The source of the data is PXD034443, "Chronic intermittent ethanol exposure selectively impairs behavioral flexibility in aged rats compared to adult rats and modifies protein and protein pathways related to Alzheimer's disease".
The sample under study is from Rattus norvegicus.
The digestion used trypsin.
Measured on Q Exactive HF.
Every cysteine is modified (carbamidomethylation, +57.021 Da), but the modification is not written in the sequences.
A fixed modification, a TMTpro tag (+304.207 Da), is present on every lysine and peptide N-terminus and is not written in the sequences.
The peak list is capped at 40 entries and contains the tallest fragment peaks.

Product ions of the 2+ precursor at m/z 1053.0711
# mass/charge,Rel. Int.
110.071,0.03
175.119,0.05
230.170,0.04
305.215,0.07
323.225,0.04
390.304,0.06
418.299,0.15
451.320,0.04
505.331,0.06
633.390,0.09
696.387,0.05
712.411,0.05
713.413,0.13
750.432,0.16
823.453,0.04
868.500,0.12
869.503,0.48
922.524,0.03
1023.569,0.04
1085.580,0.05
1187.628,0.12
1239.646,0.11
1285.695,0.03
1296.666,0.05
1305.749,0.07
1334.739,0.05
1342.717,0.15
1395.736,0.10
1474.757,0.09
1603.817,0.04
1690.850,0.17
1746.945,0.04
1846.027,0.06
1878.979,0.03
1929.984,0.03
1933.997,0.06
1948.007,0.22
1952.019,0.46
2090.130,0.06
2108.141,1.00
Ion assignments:
| m/z | ion |
|---|---|
| 418.299 | b1 |
| 868.500 | y8 |
| 633.390 | b3 |
| 305.215 | tag ion |
| 505.331 | b2 |
| 390.304 | a1 |
| 712.411 | y6 |
| 175.119 | y1 |
Call: LSQMGVTTDGVPAQQLR
Estimated confidence: 90%
Bonds covered: 6 of 16
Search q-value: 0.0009
Protein: Ras/Rap GTPase-activating protein SynGAP (Syngap1, Q9QUH6)
Residues whose order the peaks leave open: M4-D9, G10-V11, P12-L16